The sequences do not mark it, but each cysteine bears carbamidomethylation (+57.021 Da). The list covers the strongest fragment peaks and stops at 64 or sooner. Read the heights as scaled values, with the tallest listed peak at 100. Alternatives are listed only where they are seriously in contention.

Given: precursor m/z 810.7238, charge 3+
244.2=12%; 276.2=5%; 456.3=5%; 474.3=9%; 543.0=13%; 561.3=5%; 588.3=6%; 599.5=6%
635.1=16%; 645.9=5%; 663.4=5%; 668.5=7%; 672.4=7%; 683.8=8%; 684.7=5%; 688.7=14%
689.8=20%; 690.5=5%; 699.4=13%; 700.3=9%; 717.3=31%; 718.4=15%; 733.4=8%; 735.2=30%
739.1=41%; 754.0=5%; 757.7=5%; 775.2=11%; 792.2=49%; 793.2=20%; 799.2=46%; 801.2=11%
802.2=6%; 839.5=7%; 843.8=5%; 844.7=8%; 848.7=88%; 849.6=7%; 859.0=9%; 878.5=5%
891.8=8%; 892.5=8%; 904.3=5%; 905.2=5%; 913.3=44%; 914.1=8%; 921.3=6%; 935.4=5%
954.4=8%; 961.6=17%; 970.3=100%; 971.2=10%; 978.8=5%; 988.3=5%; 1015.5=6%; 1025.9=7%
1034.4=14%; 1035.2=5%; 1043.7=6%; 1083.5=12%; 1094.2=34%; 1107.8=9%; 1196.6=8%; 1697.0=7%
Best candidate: ESFQNELNAEAIHYNTLPDPK
Est. probability: 99%
Chemical formula: C107H160N28O37 | Precursor error: -0.1 ppm | Explained intensity: 63% | Cleavages seen: 12 of 20 | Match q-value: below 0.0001 | Organism: Eubacterium limosum | Observed mass: 2429.150 Da
Interpreted peaks:
m/z 970.3: y17^2+
m/z 848.7: y15^2+
m/z 792.2: y14^2+
m/z 913.3: y16^2+
m/z 739.1: y19^3+
m/z 1094.2: b19^2+
m/z 717.3: b6-18
m/z 735.2: b6 or y13^2+
m/z 689.8: y18^3+
m/z 635.1: y11^2+
m/z 718.4: b6-18 isotope
m/z 1034.4: y18^2+
m/z 543.0: y9^2+
m/z 699.4: y12^2+
m/z 244.2: y2
m/z 474.3: b4-18 or y8^2+
m/z 1107.8: y19^2+
m/z 839.5: y15-18^2+
m/z 588.3: b5-18
m/z 599.5: y10^2+
m/z 1015.5: b9-18
m/z 988.3: b17^2+
m/z 456.3: y4
m/z 690.5: y12-18^2+

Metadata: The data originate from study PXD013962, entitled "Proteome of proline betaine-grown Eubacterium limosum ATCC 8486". The sample derives from Eubacterium limosum. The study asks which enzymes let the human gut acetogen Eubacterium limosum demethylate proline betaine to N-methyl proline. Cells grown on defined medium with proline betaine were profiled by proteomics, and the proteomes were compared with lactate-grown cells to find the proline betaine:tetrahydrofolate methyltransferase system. Recorded for this sample: strain: ATCC 8486; material: cells; medium: defined medium with 50 mM proline betaine; treatment: growth substrate proline betaine. enzyme=trypsin. Mass spectrometer: Orbitrap Fusion. Fragment m/z values are accurate only to about 0.5.